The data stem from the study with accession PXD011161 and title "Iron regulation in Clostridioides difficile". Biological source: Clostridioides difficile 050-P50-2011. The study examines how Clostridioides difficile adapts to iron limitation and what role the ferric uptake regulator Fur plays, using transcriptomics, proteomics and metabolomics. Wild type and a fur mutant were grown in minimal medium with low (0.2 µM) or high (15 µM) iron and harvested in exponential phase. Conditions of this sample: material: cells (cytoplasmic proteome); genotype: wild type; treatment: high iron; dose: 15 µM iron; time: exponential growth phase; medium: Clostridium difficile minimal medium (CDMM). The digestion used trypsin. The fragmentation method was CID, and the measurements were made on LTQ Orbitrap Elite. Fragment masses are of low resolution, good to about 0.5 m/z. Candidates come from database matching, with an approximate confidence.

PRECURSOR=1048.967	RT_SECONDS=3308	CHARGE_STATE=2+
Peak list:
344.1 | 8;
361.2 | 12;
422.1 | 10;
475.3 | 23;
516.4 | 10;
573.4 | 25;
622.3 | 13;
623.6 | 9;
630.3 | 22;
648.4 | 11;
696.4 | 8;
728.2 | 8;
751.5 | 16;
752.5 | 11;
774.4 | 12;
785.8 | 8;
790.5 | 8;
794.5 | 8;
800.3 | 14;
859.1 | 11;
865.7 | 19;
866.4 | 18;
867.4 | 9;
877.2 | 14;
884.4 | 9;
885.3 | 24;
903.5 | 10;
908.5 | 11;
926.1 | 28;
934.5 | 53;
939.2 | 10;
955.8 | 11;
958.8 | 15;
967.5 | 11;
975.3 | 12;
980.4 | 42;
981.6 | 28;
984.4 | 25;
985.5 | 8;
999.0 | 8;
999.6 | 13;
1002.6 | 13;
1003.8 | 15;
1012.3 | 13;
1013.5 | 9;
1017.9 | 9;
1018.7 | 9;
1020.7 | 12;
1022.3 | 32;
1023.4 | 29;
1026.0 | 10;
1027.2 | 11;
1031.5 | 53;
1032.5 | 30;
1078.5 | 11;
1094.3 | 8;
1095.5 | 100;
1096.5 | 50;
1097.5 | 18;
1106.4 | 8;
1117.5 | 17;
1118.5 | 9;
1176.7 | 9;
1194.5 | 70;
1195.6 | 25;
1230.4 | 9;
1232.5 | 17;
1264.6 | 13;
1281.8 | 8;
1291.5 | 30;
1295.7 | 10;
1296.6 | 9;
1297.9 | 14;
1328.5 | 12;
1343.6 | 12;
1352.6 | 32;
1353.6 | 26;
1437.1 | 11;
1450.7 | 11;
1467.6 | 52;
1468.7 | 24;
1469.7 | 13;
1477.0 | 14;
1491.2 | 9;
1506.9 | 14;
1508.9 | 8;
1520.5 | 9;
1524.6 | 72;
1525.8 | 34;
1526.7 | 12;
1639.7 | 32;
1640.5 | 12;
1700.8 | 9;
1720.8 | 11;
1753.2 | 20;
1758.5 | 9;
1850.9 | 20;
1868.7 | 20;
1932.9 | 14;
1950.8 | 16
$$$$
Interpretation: TQDLDGN(+0.98)GTVDDNEFNLTK
Assignment confidence: 98%
Modified residues: deamidation on N7
Explained intensity: 51%
Bond coverage: 14 of 18
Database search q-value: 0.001
Precursor neutral mass: 2095.919 Da
Fragment annotation: [(1095.5, "y9"), (1524.6, "y14"), (1194.5, "y10"), (934.5, "y17^2"), (1467.6, "y13"), (1096.5, "y9 M+1"), (980.4, "y8"), (1525.8, "y14 M+1"), (1352.6, "y12"), (1639.7, "y15"), (981.6, "y8 M+1"), (1353.6, "y12 M+1"), (984.4, "b10-H2O"), (1195.6, "y10 M+1"), (885.3, "b9-H2O"), (1468.7, "y13 M+1"), (475.3, "y4"), (630.3, "b6"), (1232.5, "b12"), (1117.5, "b11"), (1950.8, "b18"), (1932.9, "b18-H2O"), (622.3, "y5"), (361.2, "y3"), (1640.5, "y15 M+1"), (1328.5, "b13-H2O"), (1078.5, "y9-NH3"), (1450.7, "y13-NH3"), (648.4, "y11^2"), (1295.7, "y11"), (903.5, "b9"), (1118.5, "b11 M+1"), (1296.6, "y11 M+1"), (728.2, "b7-NH3"), (344.1, "y3-NH3")]